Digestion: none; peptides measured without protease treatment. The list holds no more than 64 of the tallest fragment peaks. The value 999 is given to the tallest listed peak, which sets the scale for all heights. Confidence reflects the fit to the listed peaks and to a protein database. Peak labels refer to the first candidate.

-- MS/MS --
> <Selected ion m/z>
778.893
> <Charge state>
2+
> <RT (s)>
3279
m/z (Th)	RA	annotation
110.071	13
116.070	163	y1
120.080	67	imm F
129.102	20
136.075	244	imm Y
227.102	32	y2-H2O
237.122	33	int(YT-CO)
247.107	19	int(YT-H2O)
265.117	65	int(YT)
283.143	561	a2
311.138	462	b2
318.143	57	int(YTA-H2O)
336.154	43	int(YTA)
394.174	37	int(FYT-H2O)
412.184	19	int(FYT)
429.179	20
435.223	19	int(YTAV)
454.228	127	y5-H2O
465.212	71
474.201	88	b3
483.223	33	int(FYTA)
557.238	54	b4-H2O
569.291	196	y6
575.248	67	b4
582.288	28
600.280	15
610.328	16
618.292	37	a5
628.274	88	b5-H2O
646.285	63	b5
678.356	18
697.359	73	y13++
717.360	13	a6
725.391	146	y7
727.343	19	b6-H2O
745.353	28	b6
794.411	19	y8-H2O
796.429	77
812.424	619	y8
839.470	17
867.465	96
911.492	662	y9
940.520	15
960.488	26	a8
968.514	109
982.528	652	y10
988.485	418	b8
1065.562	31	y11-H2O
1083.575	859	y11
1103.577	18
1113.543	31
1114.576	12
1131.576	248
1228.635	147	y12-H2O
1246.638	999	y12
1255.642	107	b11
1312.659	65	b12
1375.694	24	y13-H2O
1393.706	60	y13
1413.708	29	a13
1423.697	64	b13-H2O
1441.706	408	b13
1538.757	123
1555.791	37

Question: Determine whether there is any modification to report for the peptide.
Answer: No, nothing to report.

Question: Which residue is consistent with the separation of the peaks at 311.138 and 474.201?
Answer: The match is tyrosine (Y): gap 163.063, residue mass 163.063.

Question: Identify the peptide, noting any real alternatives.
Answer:
- YFYTAVSRPGLGEP, probability 99%

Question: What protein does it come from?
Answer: Major histocompatibility complex, class I, A (BoLA, A0A3Q1M0A3), residues 134 to 147; the same sequence is also encoded elsewhere (other genes: 50).